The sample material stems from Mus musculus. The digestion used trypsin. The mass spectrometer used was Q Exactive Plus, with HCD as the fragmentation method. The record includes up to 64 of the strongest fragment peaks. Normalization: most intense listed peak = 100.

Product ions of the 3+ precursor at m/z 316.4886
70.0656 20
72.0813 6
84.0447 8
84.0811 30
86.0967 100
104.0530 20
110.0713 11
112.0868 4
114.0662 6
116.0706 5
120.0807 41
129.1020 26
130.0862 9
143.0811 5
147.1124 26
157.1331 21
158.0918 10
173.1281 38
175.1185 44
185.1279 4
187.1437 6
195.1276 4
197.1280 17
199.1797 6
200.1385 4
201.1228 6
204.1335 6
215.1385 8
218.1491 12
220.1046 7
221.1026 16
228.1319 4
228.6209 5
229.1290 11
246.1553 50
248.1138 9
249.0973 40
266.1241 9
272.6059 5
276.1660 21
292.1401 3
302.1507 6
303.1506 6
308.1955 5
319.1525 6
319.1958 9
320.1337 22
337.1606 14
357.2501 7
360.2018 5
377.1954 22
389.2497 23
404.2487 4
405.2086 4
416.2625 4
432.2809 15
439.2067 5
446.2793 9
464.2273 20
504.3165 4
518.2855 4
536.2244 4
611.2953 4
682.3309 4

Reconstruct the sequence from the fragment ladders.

Given a precursor m/z of 316.4886 and a charge of 3+, the neutral mass equals 946.444 Da.

The y-ion series, read from the C-terminus, with a start of 19.018 (water plus a proton):
y1 175.1185: +156.1007 = R
y2 246.1553: +71.0368 = A
y3 377.1954: +131.0401 = M
y4 464.2273: +87.0319 = S
y5 611.2953: +147.0680 = F
y6 682.3309: +71.0356 = A
MH+ exceeds the last y ion by 265.12, corresponding to a gap consistent with H + Q

b series, read from the N-terminus, beginning at a proton (1.007):
b2 266.1241: +265.1168 = a gap consistent with H + Q
b3 337.1606: +71.0365 = A

The steps fix (265.1168 Da)AFSMAR, where a mass stands for residues that they leave open.

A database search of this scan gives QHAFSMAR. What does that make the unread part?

The gap of 265.1168 is QH, calculated 265.117.
Whole peptide: calculated 946.444 Da, measured 946.444.

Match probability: 0.99
Fragment annotation:
immonium Q-NH3 84.0447
immonium M 104.0530
immonium H 110.0713
immonium R-NH3 112.0868
immonium F 120.0807
y1-NH3 158.0918
y1 175.1185
y2-NH3 229.1290
y2 246.1553
b2-H2O 248.1138
b2-NH3 249.0973
b2 266.1241
b3-H2O 319.1525
b3-NH3 320.1337
b3 337.1606
y3 377.1954
y4 464.2273
y5 611.2953
y6 682.3309